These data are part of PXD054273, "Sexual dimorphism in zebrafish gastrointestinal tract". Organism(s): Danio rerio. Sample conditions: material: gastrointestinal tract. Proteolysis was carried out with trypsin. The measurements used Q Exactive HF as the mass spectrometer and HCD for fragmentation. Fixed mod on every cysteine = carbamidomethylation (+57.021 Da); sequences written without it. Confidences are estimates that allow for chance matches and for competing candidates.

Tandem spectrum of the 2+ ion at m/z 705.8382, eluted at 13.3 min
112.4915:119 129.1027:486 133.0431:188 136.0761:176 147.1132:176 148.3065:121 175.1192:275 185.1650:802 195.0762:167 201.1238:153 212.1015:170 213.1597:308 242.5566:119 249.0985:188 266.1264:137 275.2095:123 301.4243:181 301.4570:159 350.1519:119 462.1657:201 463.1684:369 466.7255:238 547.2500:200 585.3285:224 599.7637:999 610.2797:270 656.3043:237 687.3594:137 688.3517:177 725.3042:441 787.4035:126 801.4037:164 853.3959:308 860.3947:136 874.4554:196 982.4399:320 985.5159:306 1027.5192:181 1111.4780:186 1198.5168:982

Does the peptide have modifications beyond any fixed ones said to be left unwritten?
No modifications to list.

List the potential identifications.
1. VISEEKDQCFR | 0.99

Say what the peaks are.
{"y1+": 175.1192, "y4+": 610.2797, "y5+": 725.3042, "y6+": 853.3959, "y7+": 982.4399, "y8+": 1111.4780, "y9+": 1198.5168, "y9++": 599.7637, "y10++": 656.3043, "b2+": 213.1597, "b7+": 801.4037, "a2+": 185.1650, "internal-IS": 201.1238, "Imm-C(cam)": 133.0431}

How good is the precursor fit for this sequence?
The error is +0.7 ppm, given a calculated m/z of 705.8377.

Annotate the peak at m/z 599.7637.
m/z 599.7637 = y9++; the last 9 residues (SEEKDQCFR), charge 2+.